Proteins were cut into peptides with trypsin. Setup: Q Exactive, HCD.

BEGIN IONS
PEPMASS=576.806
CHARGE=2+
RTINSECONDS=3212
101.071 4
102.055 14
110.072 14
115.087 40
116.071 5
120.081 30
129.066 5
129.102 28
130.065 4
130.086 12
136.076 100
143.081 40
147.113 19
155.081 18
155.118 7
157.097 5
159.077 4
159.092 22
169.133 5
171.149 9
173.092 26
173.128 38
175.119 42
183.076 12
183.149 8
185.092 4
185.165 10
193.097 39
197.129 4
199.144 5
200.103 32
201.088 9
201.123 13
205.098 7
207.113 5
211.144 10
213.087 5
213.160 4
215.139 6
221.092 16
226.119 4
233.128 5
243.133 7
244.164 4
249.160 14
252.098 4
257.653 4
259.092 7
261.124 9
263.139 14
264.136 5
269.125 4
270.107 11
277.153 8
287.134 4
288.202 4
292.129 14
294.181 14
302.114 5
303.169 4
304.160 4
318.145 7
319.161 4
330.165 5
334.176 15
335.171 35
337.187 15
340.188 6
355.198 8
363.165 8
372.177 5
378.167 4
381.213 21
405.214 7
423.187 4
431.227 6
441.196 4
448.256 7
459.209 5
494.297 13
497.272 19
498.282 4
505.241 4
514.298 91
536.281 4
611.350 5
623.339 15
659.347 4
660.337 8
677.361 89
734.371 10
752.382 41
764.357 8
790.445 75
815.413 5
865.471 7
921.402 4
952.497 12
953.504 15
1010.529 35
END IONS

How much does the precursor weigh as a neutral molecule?
Neutral mass = 2 × (m/z − 1.00728) = 1151.597 Da.

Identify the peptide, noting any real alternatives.
AAGYLYPLER
Match confidence: 99%

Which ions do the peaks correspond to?
136.08 imm Y; 514.30 y4; 677.36 y5; 790.45 y6; 175.12 y1; 115.09 a2; 143.08 b2; 193.10 internal GY-CO; 335.17 a4; 1010.53 y8; 200.10 b3; 497.27 y4-NH3; 221.09 internal GY; 953.50 y7; 334.18 internal GYL; 249.16 internal YL-CO; 292.13 internal AGY; 102.06 imm E; 211.14 internal PL; 261.12 internal YP; 363.17 b4; 183.15 internal PL-CO; 277.15 internal YL; 660.34 y5-NH3; 405.21 internal AGYL; 243.13 internal LE; 215.14 internal LE-CO; 340.19 internal PLE; 129.07 internal AG; 233.13 internal YP-CO; 287.13 y2-NH3; 101.07 internal AG-CO; 304.16 y2; 659.35 y5-H2O